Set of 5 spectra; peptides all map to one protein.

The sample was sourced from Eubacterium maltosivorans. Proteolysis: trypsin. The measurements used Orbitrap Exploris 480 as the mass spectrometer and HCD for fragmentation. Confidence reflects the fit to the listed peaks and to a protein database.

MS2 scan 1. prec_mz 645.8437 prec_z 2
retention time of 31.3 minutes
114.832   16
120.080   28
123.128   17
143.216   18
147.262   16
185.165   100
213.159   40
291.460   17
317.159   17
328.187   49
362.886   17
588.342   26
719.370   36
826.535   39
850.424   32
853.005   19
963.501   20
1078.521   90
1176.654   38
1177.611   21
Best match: IVDLMMAELQK
Reliability: 0.99
Interpreted peaks: 185.165 [a2], 1078.521 [y9], 328.187 [b3], 213.159 [b2], 719.370 [y6], 850.424 [y7], 588.342 [y5], 1177.611 [y10], 963.501 [y8]

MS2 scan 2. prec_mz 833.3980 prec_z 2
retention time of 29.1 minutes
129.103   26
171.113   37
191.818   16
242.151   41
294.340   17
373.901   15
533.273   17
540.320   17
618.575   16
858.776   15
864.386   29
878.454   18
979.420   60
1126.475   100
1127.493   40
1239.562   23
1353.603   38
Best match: AVAANLFDSEDNMIR
Reliability: 0.99
Interpreted peaks: 1126.475 [y9], 979.420 [y8], 242.151 [b3], 1353.603 [y11], 171.113 [b2], 864.386 [y7], 1239.562 [y10], 540.320 [b6]

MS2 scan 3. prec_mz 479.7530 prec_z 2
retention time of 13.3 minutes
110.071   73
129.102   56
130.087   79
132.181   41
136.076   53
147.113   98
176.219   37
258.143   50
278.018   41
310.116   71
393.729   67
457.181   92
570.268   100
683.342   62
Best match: DGHFIIEK
Reliability: 0.99
Interpreted peaks: 570.268 [b5], 147.113 [y1], 457.181 [b4], 130.087 [y1-NH3], 110.071 [immonium H], 310.116 [b3], 393.729 [y6++], 683.342 [b6], 129.102 [y1-H2O], 258.143 [y2-H2O]

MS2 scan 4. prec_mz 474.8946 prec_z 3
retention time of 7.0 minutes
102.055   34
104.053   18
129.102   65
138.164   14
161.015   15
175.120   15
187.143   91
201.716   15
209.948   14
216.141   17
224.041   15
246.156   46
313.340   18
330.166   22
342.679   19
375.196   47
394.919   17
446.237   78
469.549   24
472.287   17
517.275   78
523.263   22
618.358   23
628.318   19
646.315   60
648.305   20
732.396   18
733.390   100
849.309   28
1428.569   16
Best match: KMKEMEEAAEAR
Reliability: 0.99
Interpreted peaks: 517.275 [b4], 446.237 [y4], 646.315 [y6], 375.196 [y3], 246.156 [y2], 102.055 [immonium E], 104.053 [immonium M], 175.120 [y1]

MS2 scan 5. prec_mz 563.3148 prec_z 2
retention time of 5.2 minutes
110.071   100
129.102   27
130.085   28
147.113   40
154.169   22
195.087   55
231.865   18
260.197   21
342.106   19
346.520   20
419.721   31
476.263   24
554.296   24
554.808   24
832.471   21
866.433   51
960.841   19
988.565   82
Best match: HGVTKDEVLK
Reliability: 0.99
Interpreted peaks: 110.071 [immonium H], 988.565 [y9], 195.087 [b2], 866.433 [b8], 147.113 [y1], 130.085 [y1-NH3], 129.102 [y1-H2O], 554.808 [p-NH3++], 832.471 [y7], 260.197 [y2]

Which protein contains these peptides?
Chaperone protein ClpB (clpB, A0A4P9C3N4).

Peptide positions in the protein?
HGVTKDEVLK (134-143), KMKEMEEAAEAR (517-528), AVAANLFDSEDNMIR (625-639), IVDLMMAELQK (784-794), DGHFIIEK (860-867).

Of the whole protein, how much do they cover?
Of the 867 residues in the protein, the peptides cover 56, or 6%.